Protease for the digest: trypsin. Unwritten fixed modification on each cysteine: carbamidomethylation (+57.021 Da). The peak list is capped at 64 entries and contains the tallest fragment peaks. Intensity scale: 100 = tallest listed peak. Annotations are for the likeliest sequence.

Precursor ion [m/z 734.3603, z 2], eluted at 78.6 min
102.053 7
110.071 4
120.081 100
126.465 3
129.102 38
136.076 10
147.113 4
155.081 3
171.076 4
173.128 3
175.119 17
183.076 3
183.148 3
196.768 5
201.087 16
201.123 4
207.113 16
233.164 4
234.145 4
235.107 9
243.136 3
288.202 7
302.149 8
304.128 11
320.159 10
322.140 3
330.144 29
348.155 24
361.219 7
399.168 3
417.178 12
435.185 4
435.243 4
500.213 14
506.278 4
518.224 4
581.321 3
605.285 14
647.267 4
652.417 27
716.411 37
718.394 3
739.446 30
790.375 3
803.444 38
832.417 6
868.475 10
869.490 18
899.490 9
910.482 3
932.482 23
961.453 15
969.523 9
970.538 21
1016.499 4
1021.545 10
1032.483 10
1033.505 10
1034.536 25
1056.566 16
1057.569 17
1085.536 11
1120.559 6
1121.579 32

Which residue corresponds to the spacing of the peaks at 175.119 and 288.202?
It works out to 113.083, which fits leucine or isoleucine (L/I) (residue mass 113.084).

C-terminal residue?
It is arginine (R).

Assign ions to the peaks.
y1 +R 175.119 | y2 +L 288.202 | y4 +AM[Oxidation] 506.278 | y6 +PL 716.411 | y7 +S 803.444 | y8 +E 932.482 | y10 +ST 1120.559 | b2 +[Acetyl]-AS 201.087 | b3 +F 348.155 | b4 +S 435.185 | y6-CH4SO 652.417 | y7-CH4SO 739.446 | y9-NH3 1016.499 | y10-CH4SO 1056.566 | b2-H2O 183.076 | b3-H2O 330.144 | b4-H2O 417.178 | b5-H2O 518.224 | b6-H2O 647.267 | a3 320.159 | int(SF-CO) 207.113 | int(SF) 235.107 | int(SFS-H2O) 304.128 | int(SFS) 322.140 | Imm-E 102.053 | Imm-F 120.081 | y10-CH4SO M+1 1057.569

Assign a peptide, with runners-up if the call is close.
[Acetyl]-ASFSTESPLAM[Oxidation]LR
ID confidence: confident

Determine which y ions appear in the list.
y1, y2, y4, y6, y7, y8 and y10.

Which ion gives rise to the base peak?
The annotation at m/z 120.081 is Imm-F, which stands for the immonium ion of phenylalanine.

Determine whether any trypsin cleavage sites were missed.
Zero missed sites.

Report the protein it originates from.
Translocase of outer membrane 40 kDa subunit (SMACR_07561, A0A8S8ZZA0), residues 2 to 14.